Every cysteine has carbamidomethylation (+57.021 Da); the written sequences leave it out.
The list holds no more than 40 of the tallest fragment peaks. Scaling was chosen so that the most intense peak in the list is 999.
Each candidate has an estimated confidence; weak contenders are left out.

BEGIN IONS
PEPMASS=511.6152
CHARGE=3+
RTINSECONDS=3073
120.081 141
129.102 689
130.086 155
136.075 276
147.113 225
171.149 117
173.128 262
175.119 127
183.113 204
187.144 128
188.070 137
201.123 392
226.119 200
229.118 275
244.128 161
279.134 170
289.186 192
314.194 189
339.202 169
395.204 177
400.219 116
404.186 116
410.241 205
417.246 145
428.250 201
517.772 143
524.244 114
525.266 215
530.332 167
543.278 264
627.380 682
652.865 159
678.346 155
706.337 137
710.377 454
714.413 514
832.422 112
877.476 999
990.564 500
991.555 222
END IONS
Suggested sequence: IDADKLYSPLQAAK (firm)
Mods: none
Formula: C69H113N17O22
Calculated monoisotopic mass: 1531.8246 Da
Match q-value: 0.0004
Measured neutral mass: 1531.824 Da
Ions assigned:
- y8, 877.476
- y1-H2O, 129.102
- y6, 627.380
- y7, 714.413
- y9, 990.564
- y13++, 710.377
- a2, 201.123
- imm(Y), 136.075
- b2, 229.118
- b5, 543.278
- y1, 147.113
- b5-H2O, 525.266
- int PLQA, 410.241
- int ADKL, 428.250
- y3, 289.186
- y6++, 314.194
- int PLQ, 339.202
- y5, 530.332
- int DK, 244.128
- y12++, 652.865
- y1-NH3, 130.086
- y4, 417.246
- y4-NH3, 400.219

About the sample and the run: Digestion was done with trypsin. Instrument and fragmentation method: Q Exactive, HCD.